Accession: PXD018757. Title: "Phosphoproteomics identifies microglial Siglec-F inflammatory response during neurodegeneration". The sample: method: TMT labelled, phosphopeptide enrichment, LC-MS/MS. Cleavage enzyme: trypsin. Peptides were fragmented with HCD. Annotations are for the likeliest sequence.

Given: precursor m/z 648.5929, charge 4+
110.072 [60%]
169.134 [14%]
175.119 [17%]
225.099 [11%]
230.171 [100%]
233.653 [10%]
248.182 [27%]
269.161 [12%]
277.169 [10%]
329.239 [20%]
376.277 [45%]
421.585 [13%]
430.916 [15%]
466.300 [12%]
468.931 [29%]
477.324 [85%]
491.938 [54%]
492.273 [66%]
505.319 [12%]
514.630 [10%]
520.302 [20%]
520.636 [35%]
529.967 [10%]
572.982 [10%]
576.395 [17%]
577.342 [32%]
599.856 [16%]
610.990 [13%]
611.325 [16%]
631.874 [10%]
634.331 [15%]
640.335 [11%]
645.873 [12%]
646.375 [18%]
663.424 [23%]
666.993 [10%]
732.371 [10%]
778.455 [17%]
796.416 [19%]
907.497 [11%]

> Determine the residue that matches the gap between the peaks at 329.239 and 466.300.
The interval measures 137.061 and matches histidine (H), residue mass 137.059.

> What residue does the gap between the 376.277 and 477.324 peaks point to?
The distance between the peaks is 101.047, which fits the residue mass of threonine (T), 101.048.

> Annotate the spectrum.
y1 +K[TMT6plex] at 376.277; y2 +T at 477.324; y3 +V at 576.395; y4 +S at 663.424; y5 +D at 778.455; y6 +E at 907.497; b1 +[TMT6plex]-V at 329.239; b2 +H at 466.300; b2++ at 233.653; b3++ +S at 277.169; b6 +AGD at 796.416; b7++ +K[TMT6plex] at 577.342; b8++ +H at 645.873; b8+++ at 430.916; b9+++ +N at 468.931; internal HS at 225.099; imm. H at 110.072; intact tag at 230.171; b8++ iso1 at 646.375

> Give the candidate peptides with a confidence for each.
[TMT6plex]-VHSAGDK[TMT6plex]HNS[Phospho]IEDSVTK[TMT6plex], 99%

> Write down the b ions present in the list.
b1, b2, b3, b6, b7, b8 and b9.